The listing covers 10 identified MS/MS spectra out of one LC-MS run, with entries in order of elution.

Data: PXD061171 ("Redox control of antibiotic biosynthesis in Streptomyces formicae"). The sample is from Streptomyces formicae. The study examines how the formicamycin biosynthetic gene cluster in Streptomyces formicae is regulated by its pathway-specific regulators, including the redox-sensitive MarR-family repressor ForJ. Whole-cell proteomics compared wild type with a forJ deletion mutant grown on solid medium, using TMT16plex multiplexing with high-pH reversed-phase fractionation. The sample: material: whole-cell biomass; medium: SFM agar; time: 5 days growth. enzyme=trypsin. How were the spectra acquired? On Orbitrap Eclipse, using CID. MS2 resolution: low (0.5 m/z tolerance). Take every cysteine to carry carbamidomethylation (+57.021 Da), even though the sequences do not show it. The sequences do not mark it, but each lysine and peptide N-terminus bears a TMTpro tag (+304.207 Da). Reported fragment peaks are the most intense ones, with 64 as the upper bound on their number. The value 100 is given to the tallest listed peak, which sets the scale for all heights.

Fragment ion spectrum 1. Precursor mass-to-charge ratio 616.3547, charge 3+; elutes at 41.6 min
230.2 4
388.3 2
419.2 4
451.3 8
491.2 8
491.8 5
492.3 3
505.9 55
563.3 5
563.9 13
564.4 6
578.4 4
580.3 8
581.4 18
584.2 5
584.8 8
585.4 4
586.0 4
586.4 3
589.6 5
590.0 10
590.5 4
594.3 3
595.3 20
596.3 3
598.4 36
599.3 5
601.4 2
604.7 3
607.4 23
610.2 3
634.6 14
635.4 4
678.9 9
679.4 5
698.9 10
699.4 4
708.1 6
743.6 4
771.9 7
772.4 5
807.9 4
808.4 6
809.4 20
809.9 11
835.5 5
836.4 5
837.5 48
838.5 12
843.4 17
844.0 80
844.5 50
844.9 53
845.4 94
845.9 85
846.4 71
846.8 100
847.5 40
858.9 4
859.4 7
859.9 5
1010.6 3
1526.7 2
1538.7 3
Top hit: GESKPCEK
Probability: 0.90
Other candidates: none close
Molecular formula: C61[13C]21H138N14[15N]6O24S
Assignments:
419.2,y4 2+
451.3,y1
491.2,b2
505.9,b4 2+
563.3,y2-NH3
578.4,b3
580.3,y2
634.6,b6 2+
678.9,y6 2+
698.9,b7 2+
743.6,y7 2+
837.5,y4
838.5,y4 M+1
1010.6,b4

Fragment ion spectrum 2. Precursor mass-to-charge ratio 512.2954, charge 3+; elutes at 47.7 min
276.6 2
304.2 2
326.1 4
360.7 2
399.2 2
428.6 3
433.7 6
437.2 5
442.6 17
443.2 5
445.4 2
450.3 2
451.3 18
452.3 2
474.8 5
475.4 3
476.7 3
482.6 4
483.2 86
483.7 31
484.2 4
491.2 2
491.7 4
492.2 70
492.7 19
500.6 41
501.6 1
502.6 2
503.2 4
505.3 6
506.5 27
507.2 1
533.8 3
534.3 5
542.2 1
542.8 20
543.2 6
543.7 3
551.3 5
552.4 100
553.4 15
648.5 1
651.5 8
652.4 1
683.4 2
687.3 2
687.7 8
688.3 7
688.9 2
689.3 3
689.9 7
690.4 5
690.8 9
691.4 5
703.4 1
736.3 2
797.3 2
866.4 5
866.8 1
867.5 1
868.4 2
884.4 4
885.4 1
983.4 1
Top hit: YTNNSVTK
Probability: 0.99
Other candidates: none close
Molecular formula: C55[13C]14H113N13[15N]4O21
Assignments:
442.6,b5 2+
451.3,y1
452.3,y1 M+1
483.7,y6 2+
492.2,b6 2+
506.5,precursor-H2O 3+
542.8,b7 2+
551.3,b2-H2O
552.4,y2
553.4,y2 M+1
651.5,y3
652.4,y3 M+1
683.4,b3
884.4,b5
885.4,b5 M+1

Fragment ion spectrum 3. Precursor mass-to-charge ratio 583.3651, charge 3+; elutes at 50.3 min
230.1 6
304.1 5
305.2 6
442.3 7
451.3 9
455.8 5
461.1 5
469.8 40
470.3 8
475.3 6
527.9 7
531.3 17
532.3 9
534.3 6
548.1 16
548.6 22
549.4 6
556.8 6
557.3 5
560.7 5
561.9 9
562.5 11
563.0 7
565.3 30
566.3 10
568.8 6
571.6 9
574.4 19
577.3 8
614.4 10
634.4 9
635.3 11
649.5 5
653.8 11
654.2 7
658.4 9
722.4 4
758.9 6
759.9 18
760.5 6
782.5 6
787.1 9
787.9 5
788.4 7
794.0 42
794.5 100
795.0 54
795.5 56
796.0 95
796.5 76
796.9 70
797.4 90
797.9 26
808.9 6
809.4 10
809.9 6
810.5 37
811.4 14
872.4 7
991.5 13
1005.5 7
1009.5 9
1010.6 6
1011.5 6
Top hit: HALGVRPVYK
Probability: 0.90
Other candidates: none close
Molecular formula: C69[13C]14H136N18[15N]4O18
Assignments:
442.3,b1
451.3,y1
469.8,b6 2+
561.9,y7 2+
577.3,precursor-H2O 3+
614.4,y2
649.5,b9 2+
653.8,y9 2+
782.5,b5
810.5,y4
811.4,y4 M+1

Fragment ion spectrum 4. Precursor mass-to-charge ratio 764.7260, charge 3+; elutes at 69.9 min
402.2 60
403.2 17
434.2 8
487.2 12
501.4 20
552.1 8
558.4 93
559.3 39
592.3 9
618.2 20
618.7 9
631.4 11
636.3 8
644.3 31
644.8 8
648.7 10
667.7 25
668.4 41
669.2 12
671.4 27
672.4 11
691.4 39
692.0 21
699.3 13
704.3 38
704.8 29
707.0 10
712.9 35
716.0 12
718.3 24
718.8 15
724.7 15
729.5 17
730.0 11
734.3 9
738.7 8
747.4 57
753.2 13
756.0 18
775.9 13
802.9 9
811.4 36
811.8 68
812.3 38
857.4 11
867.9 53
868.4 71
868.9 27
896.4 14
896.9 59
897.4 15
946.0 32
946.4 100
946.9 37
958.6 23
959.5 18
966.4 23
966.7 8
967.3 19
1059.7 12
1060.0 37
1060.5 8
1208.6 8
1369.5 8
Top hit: ESLDNQEDVTDALGVQVR
Probability: 0.90
Other candidates: none close
Molecular formula: C89[13C]7H159N25[15N]2O37
Assignments:
402.2,y3
403.2,y3 M+1
434.2,b1
501.4,y4
558.4,y5
559.3,y5 M+1
667.7,b9 2+
671.4,y6
672.4,y6 M+1
718.3,b10 2+
775.9,b11 2+
811.8,b12 2+
857.4,y8
867.9,b13 2+
896.9,b14 2+
946.4,b15 2+
958.6,y9
1060.0,b17 2+

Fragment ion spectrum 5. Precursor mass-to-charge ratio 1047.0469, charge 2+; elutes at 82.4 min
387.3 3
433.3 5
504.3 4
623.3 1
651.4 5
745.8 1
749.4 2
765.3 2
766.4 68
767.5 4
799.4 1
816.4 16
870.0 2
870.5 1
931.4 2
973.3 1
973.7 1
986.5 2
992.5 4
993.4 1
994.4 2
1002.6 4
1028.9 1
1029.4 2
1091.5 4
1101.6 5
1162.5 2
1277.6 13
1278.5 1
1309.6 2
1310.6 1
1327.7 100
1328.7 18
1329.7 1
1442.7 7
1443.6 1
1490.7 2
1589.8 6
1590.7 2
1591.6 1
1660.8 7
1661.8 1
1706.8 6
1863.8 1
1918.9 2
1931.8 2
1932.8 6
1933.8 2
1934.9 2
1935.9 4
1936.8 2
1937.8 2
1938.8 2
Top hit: QAFDPEVADNVTDVLR
Probability: 0.99
Other candidates: none close
Molecular formula: C85[13C]7H146N22[15N]2O31
Assignments:
387.3,y3
433.3,b1
504.3,b2
623.3,a3
651.4,b3
749.4,b4-NH3
766.4,b4
767.5,b4 M+1
816.4,y7
992.5,b6
993.4,b6 M+1
1002.6,y9
1091.5,b7
1101.6,y10
1277.6,b9
1278.5,b9 M+1
1309.6,y12-H2O
1327.7,y12
1328.7,y12 M+1
1442.7,y13
1443.6,y13 M+1
1490.7,b11
1589.8,y14
1590.7,y14 M+1
1660.8,y15
1661.8,y15 M+1
1706.8,b13
1918.9,b15

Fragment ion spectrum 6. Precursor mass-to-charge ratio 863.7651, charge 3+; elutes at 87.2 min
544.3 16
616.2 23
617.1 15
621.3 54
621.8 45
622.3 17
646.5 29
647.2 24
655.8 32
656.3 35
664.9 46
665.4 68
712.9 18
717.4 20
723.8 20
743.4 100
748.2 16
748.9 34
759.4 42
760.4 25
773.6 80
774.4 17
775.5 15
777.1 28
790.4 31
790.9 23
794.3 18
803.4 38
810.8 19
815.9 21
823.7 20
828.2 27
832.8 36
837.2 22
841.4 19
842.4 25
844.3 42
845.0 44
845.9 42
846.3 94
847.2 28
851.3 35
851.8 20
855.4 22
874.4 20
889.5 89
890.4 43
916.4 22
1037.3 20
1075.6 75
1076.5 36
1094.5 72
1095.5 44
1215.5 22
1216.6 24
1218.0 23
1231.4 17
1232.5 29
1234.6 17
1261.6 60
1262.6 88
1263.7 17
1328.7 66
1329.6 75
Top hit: LLDQDWWPHGYDGSAVAQAR
Probability: 0.99
Other candidates: none close
Molecular formula: C111[13C]7H170N30[15N]2O34
Assignments:
544.3,y5
616.2,y12 2+
646.5,b3
664.9,y13 2+
759.4,y8
760.4,y8 M+1
777.1,b10 2+
851.3,y15 2+
874.4,y9
889.5,b5
890.4,b5 M+1
916.4,b12 2+
1075.6,b6
1076.5,b6 M+1
1094.5,y11
1095.5,y11 M+1
1261.6,b7
1328.7,y13

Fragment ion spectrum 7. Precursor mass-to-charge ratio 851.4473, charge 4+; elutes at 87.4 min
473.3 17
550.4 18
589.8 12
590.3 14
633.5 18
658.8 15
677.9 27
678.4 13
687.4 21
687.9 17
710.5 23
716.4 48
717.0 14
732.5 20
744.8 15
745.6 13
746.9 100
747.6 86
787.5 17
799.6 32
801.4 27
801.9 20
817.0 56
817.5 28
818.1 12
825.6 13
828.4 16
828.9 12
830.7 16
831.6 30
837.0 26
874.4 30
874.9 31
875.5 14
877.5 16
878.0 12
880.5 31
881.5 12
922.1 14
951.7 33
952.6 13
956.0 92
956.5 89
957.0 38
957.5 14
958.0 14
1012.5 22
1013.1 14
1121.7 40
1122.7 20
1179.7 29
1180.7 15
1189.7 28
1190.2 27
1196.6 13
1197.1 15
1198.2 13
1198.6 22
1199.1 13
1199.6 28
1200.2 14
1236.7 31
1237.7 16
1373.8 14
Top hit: GGTLVVFEASNLYDPEGVQEDKEAAR
Probability: 0.90
Other candidates: none close
Molecular formula: C137[13C]14H238N34[15N]4O50
Assignments:
633.5,b4
732.5,b5
817.0,y12 2+
828.4,b13 2+
831.6,b6
874.9,y13 2+
956.0,y14 2+
1012.5,y15 2+

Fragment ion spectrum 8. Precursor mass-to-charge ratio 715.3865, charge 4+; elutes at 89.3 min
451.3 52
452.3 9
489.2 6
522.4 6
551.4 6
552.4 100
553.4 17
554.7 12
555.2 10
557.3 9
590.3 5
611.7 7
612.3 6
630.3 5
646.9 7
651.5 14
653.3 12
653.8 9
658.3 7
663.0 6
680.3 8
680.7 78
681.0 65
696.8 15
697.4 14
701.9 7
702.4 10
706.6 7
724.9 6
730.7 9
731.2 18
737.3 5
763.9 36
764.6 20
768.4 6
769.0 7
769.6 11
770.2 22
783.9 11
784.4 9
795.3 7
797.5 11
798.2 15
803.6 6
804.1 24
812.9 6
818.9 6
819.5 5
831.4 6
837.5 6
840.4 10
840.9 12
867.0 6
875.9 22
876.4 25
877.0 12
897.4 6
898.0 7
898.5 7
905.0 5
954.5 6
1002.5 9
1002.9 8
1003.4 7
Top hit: VLDCQGSGTTSGVIAGVDWVTK
Probability: 0.99
Other candidates: none close
Molecular formula: C112[13C]14H206N28[15N]4O40S
Assignments:
451.3,y1
452.3,y1 M+1
552.4,y2
553.4,y2 M+1
651.5,y3
696.8,y10 2+ or b11-H2O 2+
768.4,y12 2+
783.9,b13 2+
818.9,y13 2+
837.5,y4
840.9,b14 2+
876.4,b15 2+

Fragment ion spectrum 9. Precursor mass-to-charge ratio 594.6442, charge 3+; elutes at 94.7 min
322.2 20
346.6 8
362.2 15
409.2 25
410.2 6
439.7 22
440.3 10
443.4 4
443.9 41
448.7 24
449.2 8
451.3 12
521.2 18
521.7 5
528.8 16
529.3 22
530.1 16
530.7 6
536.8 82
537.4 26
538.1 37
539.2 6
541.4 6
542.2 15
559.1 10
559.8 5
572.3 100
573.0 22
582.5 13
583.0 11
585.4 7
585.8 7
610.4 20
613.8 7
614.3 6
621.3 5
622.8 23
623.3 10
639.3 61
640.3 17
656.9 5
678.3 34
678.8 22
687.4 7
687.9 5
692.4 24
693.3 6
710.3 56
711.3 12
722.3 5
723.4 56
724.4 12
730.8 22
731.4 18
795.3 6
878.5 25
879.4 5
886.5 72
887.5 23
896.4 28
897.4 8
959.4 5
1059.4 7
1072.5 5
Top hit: AAYLYWATESFR
Probability: 0.99
Other candidates: none close
Molecular formula: C79[13C]7H121N17[15N]2O22
Assignments:
322.2,y2
346.6,y6-H2O 2+
409.2,y3
410.2,y3 M+1
439.7,y7-H2O 2+
443.9,b5 2+
448.7,y7 2+
530.7,y8 2+
536.8,b6 2+
538.1,y4
539.2,y4 M+1
572.3,b7 2+
610.4,b3
613.8,b8-H2O 2+
621.3,y5-H2O
622.8,b8 2+
639.3,y5
640.3,y5 M+1
678.3,b9-H2O 2+
687.4,b9 2+
692.4,y6-H2O
710.3,y6
711.3,y6 M+1
723.4,b4
724.4,b4 M+1
730.8,b10 2+
878.5,y7-H2O
886.5,b5
887.5,b5 M+1
896.4,y7
897.4,y7 M+1
1059.4,y8
1072.5,b6

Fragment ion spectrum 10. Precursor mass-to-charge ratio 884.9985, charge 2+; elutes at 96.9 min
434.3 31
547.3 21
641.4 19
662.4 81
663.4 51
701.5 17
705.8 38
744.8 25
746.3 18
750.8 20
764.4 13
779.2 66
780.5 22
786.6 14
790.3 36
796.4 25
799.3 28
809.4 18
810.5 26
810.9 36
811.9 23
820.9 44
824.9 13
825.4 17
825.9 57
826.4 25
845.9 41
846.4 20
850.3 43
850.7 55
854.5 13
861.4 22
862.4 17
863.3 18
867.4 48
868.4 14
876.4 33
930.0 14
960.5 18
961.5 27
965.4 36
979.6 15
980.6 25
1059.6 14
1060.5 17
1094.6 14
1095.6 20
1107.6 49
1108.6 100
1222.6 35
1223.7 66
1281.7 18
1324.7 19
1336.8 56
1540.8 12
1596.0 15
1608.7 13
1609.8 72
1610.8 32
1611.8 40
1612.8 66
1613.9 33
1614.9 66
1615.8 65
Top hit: EIDQAVFFAGVLR
Probability: 0.85
Other candidates: NGADGAAVKAMR (0.05)
Molecular formula: C76[13C]7H130N18[15N]2O22
Assignments (first sequence):
434.3,b1
547.3,b2
662.4,y6 or b3
790.3,b4
809.4,y7
861.4,b5
876.4,precursor-H2O 2+
960.5,b6
979.6,y9
1107.6,y10
1222.6,y11